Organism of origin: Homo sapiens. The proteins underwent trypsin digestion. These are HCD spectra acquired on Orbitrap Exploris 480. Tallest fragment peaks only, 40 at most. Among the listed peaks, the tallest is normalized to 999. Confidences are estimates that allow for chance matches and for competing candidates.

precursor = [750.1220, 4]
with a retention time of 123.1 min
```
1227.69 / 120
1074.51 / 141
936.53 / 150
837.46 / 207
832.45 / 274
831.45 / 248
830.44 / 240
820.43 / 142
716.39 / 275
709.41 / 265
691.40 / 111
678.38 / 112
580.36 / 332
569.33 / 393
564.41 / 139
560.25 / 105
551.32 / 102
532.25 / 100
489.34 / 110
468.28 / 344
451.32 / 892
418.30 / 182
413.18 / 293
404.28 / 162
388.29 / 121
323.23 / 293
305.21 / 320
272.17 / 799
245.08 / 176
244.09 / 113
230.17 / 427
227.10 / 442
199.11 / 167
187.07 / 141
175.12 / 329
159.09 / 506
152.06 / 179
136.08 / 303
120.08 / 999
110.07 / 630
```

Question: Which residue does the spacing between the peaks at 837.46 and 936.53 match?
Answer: The gap comes to 99.07. The residue that fits is valine (V), residue mass 99.07.

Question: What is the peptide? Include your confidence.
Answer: (tmtpro)-YTFNEDEGELPEWFVQEEK(tmtpro)
Confidence in the match: very strong, 99%

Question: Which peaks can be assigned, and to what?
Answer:
120.08: imm(F)
136.08: imm(Y)
159.09: imm(W)
187.07: internal EG
199.11: internal PE-CO
227.10: internal PE
244.09: internal NE
245.08: internal ED
305.21: whole tag
413.18: internal PEW
451.32: y1
468.28: b1
551.32: b2-H2O
560.25: internal PEWF
569.33: b2
580.36: y2
691.40: y3-H2O
709.41: y3
716.39: b3
820.43: y4-NH3
830.44: b4
831.45: b4 iso1
837.46: y4
936.53: y5
1074.51: b6

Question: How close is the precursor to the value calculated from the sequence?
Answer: +0.4 ppm, based on a calculated m/z of 750.1217.

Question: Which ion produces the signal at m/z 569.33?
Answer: The ion observed at m/z 569.33 is b2. It represents the first 2 residues (YT), charge 1+.

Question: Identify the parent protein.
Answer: pre-rRNA 2'-O-ribose RNA methyltransferase FTSJ3 (FTSJ3, Q8IY81), residues 692 to 710.

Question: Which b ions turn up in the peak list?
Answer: b1, b2, b3, b4 and b6.